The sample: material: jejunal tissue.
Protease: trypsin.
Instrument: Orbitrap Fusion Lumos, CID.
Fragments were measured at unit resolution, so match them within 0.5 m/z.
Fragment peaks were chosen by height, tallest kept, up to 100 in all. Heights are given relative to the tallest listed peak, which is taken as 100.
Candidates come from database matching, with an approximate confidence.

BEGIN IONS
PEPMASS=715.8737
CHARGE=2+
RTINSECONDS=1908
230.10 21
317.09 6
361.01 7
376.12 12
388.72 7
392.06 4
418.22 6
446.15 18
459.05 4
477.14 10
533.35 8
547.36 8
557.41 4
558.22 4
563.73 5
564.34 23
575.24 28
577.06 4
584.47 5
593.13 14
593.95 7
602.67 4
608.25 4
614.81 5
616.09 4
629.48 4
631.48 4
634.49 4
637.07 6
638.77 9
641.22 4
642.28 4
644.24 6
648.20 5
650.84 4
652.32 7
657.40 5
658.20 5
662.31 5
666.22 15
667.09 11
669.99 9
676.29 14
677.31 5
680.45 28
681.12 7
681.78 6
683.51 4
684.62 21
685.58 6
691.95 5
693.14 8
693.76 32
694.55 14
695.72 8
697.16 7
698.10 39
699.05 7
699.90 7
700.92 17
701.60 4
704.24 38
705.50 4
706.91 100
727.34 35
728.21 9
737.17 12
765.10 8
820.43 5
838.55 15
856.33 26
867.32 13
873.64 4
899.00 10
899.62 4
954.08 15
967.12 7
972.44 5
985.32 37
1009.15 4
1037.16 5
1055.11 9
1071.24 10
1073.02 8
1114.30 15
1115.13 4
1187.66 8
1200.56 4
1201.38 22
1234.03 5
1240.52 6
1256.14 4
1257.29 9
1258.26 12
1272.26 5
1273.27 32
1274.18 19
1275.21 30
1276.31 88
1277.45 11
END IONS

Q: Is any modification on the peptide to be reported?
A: Yes, the following: a TMT 6/10/11-plex tag on the N-terminus and a TMT 6/10/11-plex tag on K8.

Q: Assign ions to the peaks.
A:
317.09,b1
376.12,y1
418.22,a2
446.15,b2
477.14,y2
564.34,y3
575.24,b3
676.29,a4
704.24,b4
706.91,prec-18^2
727.34,y4
728.21,y4 M+1
856.33,y5
867.32,b5
985.32,y6
1114.30,y7
1115.13,y7 M+1

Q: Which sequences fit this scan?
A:
* [+229.1629]-SEEEYSTK[+229.1629] - confident